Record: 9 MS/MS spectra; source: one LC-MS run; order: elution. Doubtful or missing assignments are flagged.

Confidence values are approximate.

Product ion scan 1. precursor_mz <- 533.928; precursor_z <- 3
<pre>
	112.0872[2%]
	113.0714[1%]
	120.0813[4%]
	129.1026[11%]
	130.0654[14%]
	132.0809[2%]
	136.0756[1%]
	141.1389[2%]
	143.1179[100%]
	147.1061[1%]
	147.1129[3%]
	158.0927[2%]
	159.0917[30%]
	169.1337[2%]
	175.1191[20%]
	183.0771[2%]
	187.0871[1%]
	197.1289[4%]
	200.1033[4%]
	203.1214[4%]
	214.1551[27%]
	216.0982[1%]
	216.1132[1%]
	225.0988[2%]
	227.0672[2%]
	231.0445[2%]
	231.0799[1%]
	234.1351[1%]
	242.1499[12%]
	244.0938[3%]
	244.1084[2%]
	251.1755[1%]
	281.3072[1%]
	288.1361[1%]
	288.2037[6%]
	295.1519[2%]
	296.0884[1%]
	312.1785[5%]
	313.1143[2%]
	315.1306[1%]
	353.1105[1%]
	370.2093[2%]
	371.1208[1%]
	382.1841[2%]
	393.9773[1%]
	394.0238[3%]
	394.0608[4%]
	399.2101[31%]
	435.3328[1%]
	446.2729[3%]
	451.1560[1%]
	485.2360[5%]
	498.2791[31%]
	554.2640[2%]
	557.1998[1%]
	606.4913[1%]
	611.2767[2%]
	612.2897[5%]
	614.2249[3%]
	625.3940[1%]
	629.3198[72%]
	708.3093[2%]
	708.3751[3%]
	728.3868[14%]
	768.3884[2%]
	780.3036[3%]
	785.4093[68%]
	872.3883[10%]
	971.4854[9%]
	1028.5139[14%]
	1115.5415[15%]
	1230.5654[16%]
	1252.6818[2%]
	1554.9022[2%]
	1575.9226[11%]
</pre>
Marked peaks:
y1 +R 175.1191
y2 +H 312.1785
y3 +S 399.2101
y4 +V 498.2791
y5 +M 629.3198
y6 +V 728.3868
y7 +G 785.4093
y8 +W 971.4854
y9 +G 1028.5139
y10 +S 1115.5415
y11 +D 1230.5654
b2 +[Carbamidomethyl]-LA 242.1499
b3 +Q 370.2093
b4 +D 485.2360
b8 872.3883
y1-NH3 158.0927
y2-NH3 295.1519
y3-NH3 382.1841
y5-NH3 612.2897
y7-NH3 768.3884
b6-H2O 611.2767
a1 143.1179
a2 214.1551
int AQ 200.1033
int QD-CO 216.0982
int GW-CO 216.1132
int SH 225.0988
int QD 244.0938
int GW 244.1084
int GVM 288.1361
int AQD 315.1306
R-NH3 immonium 112.0872
W immonium 159.0917
Top hit: [Carbamidomethyl]-LAQDSGWGVMVSHR
Confidence: 0.75
Other possibilities: nothing close

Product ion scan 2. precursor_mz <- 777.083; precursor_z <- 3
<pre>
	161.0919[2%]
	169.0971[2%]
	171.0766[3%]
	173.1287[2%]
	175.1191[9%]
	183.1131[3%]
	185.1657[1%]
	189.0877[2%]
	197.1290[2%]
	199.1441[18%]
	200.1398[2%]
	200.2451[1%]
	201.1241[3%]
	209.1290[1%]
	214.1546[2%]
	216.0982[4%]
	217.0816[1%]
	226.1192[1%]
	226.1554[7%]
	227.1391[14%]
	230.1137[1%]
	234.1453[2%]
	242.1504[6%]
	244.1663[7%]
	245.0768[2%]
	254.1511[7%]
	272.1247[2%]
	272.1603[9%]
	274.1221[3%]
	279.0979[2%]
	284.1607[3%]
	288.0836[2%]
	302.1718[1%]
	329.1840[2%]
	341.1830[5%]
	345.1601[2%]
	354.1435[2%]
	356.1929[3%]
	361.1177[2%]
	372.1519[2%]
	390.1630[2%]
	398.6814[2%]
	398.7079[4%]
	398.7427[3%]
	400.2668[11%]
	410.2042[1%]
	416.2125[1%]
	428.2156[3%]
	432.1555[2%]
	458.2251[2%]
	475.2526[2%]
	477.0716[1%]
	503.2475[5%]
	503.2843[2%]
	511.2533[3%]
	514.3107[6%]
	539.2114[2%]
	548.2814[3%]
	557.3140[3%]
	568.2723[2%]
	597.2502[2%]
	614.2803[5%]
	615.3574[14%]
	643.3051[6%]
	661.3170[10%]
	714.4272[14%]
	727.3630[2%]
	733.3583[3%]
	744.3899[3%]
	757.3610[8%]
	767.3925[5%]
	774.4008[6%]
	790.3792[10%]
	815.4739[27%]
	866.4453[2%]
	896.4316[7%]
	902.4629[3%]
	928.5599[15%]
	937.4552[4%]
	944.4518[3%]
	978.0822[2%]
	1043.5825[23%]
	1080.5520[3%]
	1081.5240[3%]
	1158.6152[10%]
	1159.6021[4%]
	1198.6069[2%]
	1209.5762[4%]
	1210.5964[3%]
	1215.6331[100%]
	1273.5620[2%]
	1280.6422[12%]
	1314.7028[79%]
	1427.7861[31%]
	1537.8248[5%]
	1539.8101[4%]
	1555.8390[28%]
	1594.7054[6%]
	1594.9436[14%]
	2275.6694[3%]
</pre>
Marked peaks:
y1 +R 175.1191
y3 +PK 400.2668
y4 +N 514.3107
y5 +T 615.3574
y6 +V 714.4272
y7 +T 815.4739
y8 +L 928.5599
y9 +D 1043.5825
y10 +D 1158.6152
y11 +G 1215.6331
y12 +V 1314.7028
y13 +I 1427.7861
y14 +Q 1555.8390
b2 +[Carbamidomethyl]-LT 272.1603
b6 661.3170
b7 +I 774.4008
b8 +Q 902.4629
y11-NH3 1198.6069
y14-H2O 1537.8248
b2-H2O 254.1511
b3-H2O 341.1830
b4-H2O 428.2156
b6-H2O 643.3051
a2 244.1663
int TS-CO 161.0919
int TS-H2O 171.0766
int TV-CO 173.1287
int TV-H2O 183.1131
int TS 189.0877
int TV 201.1241
int IQ-CO 214.1546
int TN 216.0982
int PK 226.1554
int IQ 242.1504
int VGD 272.1247
int TVT-H2O 284.1607
int GDD 288.0836
int TVT 302.1718
int TNI 329.1840
int NIQ 356.1929
int SSTN 390.1630
int STNI 416.2125
Top hit: [Carbamidomethyl]-LTSSTNIQIVGDDLTVTNPKR
Confidence: 0.75
Other possibilities: nothing close

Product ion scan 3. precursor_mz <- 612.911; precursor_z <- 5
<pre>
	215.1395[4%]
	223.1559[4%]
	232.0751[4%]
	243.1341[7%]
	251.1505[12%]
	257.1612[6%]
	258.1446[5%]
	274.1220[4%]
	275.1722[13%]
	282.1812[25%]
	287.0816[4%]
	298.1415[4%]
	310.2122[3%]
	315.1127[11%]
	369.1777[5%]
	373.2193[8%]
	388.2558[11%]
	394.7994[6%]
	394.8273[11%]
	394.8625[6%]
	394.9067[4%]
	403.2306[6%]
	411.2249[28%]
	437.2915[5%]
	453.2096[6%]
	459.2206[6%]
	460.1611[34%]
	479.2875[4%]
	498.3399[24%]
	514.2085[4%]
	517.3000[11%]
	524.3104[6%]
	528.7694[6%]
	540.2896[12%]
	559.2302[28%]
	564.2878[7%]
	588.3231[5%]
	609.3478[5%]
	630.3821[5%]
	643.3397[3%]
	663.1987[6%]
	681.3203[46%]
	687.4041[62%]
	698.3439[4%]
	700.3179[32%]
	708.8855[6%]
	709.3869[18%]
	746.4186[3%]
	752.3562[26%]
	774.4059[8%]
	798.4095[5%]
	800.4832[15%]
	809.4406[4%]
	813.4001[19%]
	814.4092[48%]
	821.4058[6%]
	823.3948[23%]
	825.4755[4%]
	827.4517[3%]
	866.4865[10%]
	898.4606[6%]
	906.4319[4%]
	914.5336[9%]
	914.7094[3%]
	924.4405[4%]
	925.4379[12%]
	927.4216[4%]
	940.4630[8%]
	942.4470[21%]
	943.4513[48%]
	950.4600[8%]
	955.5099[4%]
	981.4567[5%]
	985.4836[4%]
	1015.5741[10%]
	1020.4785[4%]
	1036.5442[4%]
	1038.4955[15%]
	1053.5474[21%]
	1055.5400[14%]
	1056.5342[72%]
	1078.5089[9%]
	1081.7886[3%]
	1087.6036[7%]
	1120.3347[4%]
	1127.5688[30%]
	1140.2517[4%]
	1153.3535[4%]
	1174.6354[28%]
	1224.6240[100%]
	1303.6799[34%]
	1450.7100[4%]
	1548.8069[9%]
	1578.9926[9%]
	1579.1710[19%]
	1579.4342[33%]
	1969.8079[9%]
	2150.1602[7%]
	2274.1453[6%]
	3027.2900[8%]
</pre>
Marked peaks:
y3 +PTR 373.2193
y9 1087.6036
y10 +S 1174.6354
y11 +E 1303.6799
y12 2+ +L 708.8855
y13 2+ +M 774.4059
b3 +[Carbamidomethyl]-C[Carbamidomethyl]NQ 460.1611
b4 +V 559.2302
b8 940.4630
b9 +I 1053.5474
y5-NH3 609.3478
y11-H2O 2+ 643.3397
b7-H2O 823.3948
Top hit: [Carbamidomethyl]-C[Carbamidomethyl]NQVGKPVIC[Carbamidomethyl]ATQMLESMTTKPRPTR
Confidence: 0.35
Other possibilities: nothing close

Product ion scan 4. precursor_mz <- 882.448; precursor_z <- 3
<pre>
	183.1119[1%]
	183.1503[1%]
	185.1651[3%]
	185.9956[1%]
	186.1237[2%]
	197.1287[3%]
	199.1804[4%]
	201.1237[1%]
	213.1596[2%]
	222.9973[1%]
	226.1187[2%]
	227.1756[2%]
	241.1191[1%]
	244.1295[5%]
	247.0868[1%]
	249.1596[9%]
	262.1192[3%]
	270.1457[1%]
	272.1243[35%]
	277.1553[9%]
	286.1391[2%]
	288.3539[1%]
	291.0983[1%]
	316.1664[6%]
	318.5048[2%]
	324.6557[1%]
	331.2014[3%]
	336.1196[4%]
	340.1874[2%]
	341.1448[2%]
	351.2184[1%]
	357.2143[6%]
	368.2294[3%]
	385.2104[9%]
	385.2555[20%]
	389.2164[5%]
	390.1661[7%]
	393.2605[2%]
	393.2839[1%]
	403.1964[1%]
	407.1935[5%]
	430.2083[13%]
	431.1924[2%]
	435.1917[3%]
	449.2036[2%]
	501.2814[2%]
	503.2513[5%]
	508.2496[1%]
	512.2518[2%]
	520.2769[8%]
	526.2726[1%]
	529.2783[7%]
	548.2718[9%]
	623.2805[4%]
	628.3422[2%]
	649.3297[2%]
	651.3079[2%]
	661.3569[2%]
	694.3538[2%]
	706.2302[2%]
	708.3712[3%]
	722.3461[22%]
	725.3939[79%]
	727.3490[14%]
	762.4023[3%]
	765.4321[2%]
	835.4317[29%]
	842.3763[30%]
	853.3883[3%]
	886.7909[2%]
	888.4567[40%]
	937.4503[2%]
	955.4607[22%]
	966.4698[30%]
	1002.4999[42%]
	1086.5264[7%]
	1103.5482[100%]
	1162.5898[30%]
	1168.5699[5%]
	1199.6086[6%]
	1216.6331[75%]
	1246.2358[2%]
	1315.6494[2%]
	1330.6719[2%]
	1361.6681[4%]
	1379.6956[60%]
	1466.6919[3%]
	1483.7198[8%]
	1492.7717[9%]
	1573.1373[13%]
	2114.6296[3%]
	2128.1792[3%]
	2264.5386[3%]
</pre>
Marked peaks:
y4 389.2164
y5 +H 526.2726
y8 +GGS 727.3490
y9 +N[Deamidated] 842.3763
y10 +I 955.4607
y12 +NV 1168.5699
y13 +F 1315.6494
y15 +PA 1483.7198
b5 508.2496
b6 +D 623.2805
b7 +V 722.3461
b8 +I 835.4317
b9 +M 966.4698
b11 +PV 1162.5898
b13 +PA 1330.6719
y2-NH3 244.1295
y10-H2O 937.4503
y15-NH3 1466.6919
a7 694.3538
int IN[Deamidated]G 286.1391
int PAF 316.1664
int VIN[Deamidated]G 385.2104
int PAFN 430.2083
int PAFNV 529.2783
Top hit: LAGHEDVIMPVPAFNVIN[Deamidated]GGSHAGNK
Confidence: 0.99
Other possibilities: nothing close
PTMs: deamidation on N18
Elemental formula: C116H181N33O36S
Explained intensity: 28%
Bonds covered: 13 of 25
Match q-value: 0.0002
Protein: Enolase (ENO, Q27877)
Location: 137-162

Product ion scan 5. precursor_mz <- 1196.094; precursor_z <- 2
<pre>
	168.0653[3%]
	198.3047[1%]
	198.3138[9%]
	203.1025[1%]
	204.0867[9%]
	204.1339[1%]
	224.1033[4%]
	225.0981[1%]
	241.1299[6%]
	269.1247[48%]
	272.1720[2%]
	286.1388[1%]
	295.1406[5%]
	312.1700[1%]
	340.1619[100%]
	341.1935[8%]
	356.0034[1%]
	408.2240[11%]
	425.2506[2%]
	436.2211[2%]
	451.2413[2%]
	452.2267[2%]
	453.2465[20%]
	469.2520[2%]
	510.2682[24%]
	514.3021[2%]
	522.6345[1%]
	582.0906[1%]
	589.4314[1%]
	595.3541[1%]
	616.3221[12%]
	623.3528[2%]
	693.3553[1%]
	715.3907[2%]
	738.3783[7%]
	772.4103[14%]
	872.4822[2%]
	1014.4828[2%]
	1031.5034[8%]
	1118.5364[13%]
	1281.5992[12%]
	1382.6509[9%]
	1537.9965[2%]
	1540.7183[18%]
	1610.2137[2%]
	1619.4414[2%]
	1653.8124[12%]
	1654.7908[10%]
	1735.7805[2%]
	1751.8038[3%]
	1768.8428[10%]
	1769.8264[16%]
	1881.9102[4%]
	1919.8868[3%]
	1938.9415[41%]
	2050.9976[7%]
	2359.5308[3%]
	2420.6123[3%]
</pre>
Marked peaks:
y2 +GK 204.1339
y3 +H 341.1935
y4 +Q 469.2520
y5 +F 616.3221
y6 +V 715.3907
y7 +G 772.4103
y9 +C[Carbamidomethyl]V 1031.5034
y10 +S 1118.5364
y11 +Y 1281.5992
y12 +T 1382.6509
y14 +GT 1540.7183
y15 +L 1653.8124
y16 +D 1768.8428
y17 +I 1881.9102
y18 +G 1938.9415
b2 +[Carbamidomethyl]-PN 269.1247
b3 +A 340.1619
b4 +I 453.2465
b5 +G 510.2682
b6 +I 623.3528
b7 +D 738.3783
b19 2050.9976
y4-H2O 451.2413
y4-NH3 452.2267
y9-NH3 1014.4828
y16-NH3 1751.8038
b4-NH3 436.2211
a2 241.1299
a3 312.1700
a4 425.2506
a6 595.3541
int TT 203.1025
int GID 286.1388
Top hit: [Carbamidomethyl]-PNAIGIDLGTTYSC[Carbamidomethyl]VGVFQHGK
Confidence: 0.70
Other possibilities: nothing close

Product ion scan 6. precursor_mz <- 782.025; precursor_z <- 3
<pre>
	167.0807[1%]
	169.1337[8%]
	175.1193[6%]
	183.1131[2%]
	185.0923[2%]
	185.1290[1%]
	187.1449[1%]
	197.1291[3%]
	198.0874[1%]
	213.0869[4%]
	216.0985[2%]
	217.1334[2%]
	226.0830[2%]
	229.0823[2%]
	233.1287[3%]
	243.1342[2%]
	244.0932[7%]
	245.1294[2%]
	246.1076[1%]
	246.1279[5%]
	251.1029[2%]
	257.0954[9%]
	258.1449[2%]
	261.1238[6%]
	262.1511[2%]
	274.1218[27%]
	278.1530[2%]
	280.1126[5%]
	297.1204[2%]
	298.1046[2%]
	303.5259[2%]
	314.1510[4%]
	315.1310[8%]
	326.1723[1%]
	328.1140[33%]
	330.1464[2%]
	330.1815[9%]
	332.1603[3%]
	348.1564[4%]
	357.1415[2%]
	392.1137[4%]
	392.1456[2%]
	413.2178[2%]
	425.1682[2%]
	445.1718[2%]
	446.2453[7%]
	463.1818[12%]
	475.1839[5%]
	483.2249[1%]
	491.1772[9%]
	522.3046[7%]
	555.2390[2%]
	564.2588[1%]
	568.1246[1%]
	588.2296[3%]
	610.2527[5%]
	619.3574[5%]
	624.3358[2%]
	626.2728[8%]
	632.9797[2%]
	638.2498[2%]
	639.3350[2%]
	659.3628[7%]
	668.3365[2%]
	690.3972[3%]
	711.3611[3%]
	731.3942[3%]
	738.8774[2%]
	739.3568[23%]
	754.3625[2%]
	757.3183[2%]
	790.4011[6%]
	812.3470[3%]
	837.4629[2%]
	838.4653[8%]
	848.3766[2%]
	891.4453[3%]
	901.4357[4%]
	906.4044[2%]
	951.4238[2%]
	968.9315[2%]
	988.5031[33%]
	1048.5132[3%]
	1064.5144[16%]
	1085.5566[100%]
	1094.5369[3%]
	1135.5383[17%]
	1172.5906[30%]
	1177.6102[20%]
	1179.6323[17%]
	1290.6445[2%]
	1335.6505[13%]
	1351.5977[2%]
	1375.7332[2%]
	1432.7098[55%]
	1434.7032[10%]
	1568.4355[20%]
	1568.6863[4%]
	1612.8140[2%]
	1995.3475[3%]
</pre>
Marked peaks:
y1 +R 175.1193
y2 +S 262.1511
y4 +FL 522.3046
y5 +H 659.3628
y5 2+ 330.1815
y6 +M 790.4011
y7 +T 891.4453
y8 +P 988.5031
y9 +P 1085.5566
y10 +S 1172.5906
y11 +Y 1335.6505
y11 2+ 668.3365
y12 +P 1432.7098
b2 +LC[Carbamidomethyl] 274.1218
a2 246.1279
int SP-H2O 167.0807
int SP 185.0923
int PD 213.0869
int FP-CO 217.1334
int YP-CO 233.1287
int FP 245.1294
int YS 251.1029
int YP 261.1238
int PDD 328.1140
int PTM 330.1464
int PYS 348.1564
int FPDD 475.1839
int PDDY 491.1772
int PPTMH 564.2588
int PDDYP 588.2296
Top hit: LC[Carbamidomethyl]FPDDYPYSPPTMHFLSR picked at isotope +1
Confidence: 0.99
Other possibilities: nothing close
PTMs: carbamidomethylation on C2
Elemental formula: C108H151N25O30S2
Explained intensity: 54%
Bonds covered: 12 of 18
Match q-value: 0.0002
Protein: Putative ubiquitin-conjugating enzyme E2r (G4VB90)
Location: 63-81

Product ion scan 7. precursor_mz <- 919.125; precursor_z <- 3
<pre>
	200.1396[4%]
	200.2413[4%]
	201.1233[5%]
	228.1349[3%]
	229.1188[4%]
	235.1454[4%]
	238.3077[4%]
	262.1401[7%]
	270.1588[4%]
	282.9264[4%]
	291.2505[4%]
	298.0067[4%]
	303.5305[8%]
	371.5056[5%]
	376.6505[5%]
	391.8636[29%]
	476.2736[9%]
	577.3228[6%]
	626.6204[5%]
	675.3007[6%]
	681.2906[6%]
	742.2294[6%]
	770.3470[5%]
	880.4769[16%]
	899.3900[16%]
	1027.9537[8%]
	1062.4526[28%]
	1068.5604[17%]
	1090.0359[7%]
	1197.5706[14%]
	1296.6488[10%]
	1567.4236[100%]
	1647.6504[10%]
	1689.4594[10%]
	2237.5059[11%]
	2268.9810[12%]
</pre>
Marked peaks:
y2 +DK 262.1401
y4 +TI 476.2736
y5 +T 577.3228
y8 +GVF 880.4769
y10 +ST 1068.5604
y12 +VE 1296.6488
b11 1197.5706
b20 2+ 1090.0359
Top hit: ANIPWDKDGAEYVVESTGVFTTIDK
Confidence: 0.90
Other possibilities: nothing close
PTMs: none
Elemental formula: C124H187N29O42
Explained intensity: 21%
Bonds covered: 7 of 24
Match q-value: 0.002

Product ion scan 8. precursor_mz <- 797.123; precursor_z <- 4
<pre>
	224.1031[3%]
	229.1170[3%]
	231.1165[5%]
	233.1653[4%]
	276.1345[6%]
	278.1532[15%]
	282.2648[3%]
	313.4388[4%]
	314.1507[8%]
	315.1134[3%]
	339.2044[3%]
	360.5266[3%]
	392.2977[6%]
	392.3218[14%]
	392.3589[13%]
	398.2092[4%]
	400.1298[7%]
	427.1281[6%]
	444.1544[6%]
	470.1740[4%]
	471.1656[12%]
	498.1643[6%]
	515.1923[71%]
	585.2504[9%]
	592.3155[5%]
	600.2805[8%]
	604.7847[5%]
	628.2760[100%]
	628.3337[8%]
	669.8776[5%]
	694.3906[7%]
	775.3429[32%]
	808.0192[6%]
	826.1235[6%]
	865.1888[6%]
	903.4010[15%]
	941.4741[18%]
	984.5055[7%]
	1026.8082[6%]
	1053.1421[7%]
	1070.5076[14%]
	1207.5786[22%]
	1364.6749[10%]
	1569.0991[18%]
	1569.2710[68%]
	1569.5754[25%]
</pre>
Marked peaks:
y2 +MK 278.1532
y5 +NSI 592.3155
y8 +TTF 941.4741
y9 +E 1070.5076
y10 +H 1207.5786
b2 +[Carbamidomethyl]-C[Carbamidomethyl]P 315.1134
b3 +E 444.1544
b4 +A 515.1923
b5 +L 628.2760
b6 +F 775.3429
b7 +Q 903.4010
a5 600.2805
int FQ 276.1345
Top hit: [Carbamidomethyl]-C[Carbamidomethyl]PEALFQPSFLGMESAGVHETTFNSIMK
Confidence: 0.40
Other possibilities: nothing close

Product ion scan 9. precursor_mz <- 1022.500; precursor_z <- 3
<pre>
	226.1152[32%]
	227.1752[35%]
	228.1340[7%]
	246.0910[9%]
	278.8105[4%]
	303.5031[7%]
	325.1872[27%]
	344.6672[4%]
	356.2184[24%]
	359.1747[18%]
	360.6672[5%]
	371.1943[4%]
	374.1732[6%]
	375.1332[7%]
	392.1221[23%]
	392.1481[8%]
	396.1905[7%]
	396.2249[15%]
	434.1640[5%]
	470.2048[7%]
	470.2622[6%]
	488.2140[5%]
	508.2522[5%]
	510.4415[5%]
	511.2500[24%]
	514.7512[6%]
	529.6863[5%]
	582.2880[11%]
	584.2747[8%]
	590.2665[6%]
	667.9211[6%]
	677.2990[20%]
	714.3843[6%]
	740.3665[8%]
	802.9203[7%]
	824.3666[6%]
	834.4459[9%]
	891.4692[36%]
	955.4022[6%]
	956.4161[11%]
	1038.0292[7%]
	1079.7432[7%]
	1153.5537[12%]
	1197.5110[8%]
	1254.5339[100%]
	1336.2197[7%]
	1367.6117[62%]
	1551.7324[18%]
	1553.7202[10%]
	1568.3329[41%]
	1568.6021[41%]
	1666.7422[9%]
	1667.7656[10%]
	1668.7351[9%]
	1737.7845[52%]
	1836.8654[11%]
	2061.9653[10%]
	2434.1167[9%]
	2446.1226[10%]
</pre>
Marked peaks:
y4 590.2665
y5 +S 677.2990
y6 +F 824.3666
y7 +M 955.4022
y9 +NQ 1197.5110
y10 +G 1254.5339
y11 +L 1367.6117
y13 +AI 1551.7324
y15 +AD 1737.7845
y16 +V 1836.8654
y18 +PQ 2061.9653
b2 +LL 227.1752
b3 +E 356.2184
b6 +MNL 714.3843
b5-NH3 584.2747
int NL 228.1340
int MN 246.0910
int PQV 325.1872
int MNL 359.1747
int ADAI 371.1943
int LEM 374.1732
int EMN 375.1332
int APQV 396.2249
int LEMN 488.2140
int PQVAD 511.2500
int PQVADA 582.2880
Top hit: LLEMNLMSAPQVADAILGNQMFSHYDR picked at isotope +1
Confidence: 0.99
Other possibilities: nothing close
PTMs: none
Elemental formula: C133H210N36O41S3
Explained intensity: 57%
Bonds covered: 14 of 26
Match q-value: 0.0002
Protein: Clathrin heavy chain (A0A3Q0KQD5)
Location: 585-611

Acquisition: The sample under study is from Schistosoma mansoni. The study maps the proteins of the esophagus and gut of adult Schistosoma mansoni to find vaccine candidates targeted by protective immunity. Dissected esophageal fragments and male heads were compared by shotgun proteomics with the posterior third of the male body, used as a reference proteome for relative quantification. Protease used: trypsin.